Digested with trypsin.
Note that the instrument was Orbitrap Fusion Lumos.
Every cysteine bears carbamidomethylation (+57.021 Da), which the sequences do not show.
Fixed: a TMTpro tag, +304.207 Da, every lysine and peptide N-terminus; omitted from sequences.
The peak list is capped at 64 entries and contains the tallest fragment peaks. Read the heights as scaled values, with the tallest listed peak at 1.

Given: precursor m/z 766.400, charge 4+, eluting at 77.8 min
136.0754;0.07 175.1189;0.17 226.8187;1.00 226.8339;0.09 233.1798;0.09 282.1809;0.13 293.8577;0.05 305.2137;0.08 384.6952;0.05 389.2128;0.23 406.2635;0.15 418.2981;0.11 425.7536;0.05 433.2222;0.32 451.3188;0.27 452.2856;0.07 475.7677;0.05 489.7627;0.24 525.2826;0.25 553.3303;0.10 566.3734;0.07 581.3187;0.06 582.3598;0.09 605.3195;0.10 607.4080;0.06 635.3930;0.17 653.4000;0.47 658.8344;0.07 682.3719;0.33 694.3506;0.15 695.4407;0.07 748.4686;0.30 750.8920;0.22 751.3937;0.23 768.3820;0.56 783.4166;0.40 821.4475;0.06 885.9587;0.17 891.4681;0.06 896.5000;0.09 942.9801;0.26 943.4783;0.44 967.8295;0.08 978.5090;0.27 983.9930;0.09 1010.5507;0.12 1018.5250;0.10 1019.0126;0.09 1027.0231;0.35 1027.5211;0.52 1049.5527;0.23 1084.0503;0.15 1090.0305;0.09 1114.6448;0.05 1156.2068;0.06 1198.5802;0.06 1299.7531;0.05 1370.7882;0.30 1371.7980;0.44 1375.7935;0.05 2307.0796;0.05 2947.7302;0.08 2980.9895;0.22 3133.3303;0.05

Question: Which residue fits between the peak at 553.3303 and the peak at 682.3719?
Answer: It works out to 129.0416, which fits glutamate (E) (residue mass 129.0426).

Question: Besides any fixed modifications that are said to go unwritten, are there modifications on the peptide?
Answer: No.

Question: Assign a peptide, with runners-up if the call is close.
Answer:
- TFETINPANGNVLATVQAAGREDVDR (prob. 0.99)

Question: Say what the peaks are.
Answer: 175.1189 y1, 305.2137 cleaved tag, 389.2128 y3, 406.2635 b1, 553.3303 b2, 658.8344 y12^2+, 682.3719 b3, 694.3506 y13^2+, 750.8920 y14^2+, 751.3937 y14^2+ iso1, 783.4166 b4, 885.9587 y17^2+, 896.5000 b5, 942.9801 y18^2+, 943.4783 y18^2+ iso1, 978.5090 y19^2+, 1010.5507 b6, 1018.5250 y20-17^2+, 1027.0231 y20^2+, 1027.5211 y20^2+ iso1, 1084.0503 y21^2+, 1198.5802 y11-17

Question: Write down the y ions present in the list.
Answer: y1, y3, y12, y13, y14, y17, y18, y19, y20 and y21.